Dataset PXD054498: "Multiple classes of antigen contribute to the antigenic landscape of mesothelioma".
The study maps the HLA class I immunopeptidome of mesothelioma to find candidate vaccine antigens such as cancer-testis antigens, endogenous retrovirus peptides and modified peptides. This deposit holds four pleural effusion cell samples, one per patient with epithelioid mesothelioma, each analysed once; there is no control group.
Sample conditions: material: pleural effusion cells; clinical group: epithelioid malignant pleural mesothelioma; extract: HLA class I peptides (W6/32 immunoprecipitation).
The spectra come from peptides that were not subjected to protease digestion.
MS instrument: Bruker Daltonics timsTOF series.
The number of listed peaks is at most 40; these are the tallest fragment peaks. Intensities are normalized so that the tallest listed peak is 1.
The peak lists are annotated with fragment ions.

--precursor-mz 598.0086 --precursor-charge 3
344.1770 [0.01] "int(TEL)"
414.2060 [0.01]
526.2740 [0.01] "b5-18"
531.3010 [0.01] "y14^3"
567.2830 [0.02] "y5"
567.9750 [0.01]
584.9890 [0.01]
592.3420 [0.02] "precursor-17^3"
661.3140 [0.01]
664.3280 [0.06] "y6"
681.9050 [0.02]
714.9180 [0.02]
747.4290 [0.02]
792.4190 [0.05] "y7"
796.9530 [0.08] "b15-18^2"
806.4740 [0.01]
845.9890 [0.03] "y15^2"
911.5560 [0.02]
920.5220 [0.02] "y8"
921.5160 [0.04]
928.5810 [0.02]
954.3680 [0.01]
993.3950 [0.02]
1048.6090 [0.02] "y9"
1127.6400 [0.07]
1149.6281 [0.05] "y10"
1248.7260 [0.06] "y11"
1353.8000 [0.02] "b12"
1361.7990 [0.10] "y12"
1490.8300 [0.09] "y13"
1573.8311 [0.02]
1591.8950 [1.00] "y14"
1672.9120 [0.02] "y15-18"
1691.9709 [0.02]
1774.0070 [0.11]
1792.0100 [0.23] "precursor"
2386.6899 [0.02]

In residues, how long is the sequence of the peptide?
The peptide has 16 residues.

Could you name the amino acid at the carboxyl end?
Tyrosine, Y.

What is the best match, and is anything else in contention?
TVTELVTKKKPKAEGY [confident]